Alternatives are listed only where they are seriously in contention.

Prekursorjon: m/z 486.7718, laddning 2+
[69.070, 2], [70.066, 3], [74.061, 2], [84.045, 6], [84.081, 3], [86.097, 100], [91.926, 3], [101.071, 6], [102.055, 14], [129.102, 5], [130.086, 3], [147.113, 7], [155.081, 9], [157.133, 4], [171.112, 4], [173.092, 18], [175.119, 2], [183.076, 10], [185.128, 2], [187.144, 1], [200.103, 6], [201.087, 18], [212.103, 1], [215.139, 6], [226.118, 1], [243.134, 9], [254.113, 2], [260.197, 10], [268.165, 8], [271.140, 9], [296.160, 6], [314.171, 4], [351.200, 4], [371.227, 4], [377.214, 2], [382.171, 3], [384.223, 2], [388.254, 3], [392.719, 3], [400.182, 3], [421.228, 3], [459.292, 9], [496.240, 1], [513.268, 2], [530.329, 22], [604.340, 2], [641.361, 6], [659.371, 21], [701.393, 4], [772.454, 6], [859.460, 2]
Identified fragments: 147.113: y1 +K; 260.197: y2 +L; 388.254: y3 +Q; 459.292: y4 +A; 530.329: y5 +A; 659.371: y6 +E; 772.454: y7 +I; 201.087: b2 +EA; 314.171: b3 +I; 129.102: y1-H2O; 130.086: y1-NH3; 371.227: y3-NH3; 641.361: y6-H2O; 183.076: b2-H2O; 296.160: b3-H2O; 496.240: b5-H2O; 102.055: a1; 173.092: a2; 157.133: AI-CO internal; 185.128: AI internal; 200.103: AQ internal; 215.139: IE-CO internal; 243.134: IE internal; 271.140: AAQ internal; 384.223: AAQL internal; 400.182: EAAQ internal; 84.045: E-H2O immonium; 84.081: K-NH3 immonium; 86.097: L/I immonium; 101.071: Q immonium
Best candidate: EAIEAAQLK [very high, 99%]
PTMs: none | Chemical formula: C42H73N11O15 | Monoisotopic mass: 971.5288 Da | Error: +0.3 ppm | Share of listed intensity explained: 84% | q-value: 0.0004 | Species: Coprothermobacter proteolyticus | Stretches of unproven order: E1-A2

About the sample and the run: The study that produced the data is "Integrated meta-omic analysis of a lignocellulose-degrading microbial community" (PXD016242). Sample details: organism: SEM1b microbial consortium (Ruminiclostridium thermocellum, Coprothermobacter proteolyticus, Methanothermobacter thermautotrophicus and others); material: cells from culture; medium: spruce cellulose medium; time: 13 h. Digestion enzyme: trypsin. Fragmentation by HCD; spectra measured on Q Exactive.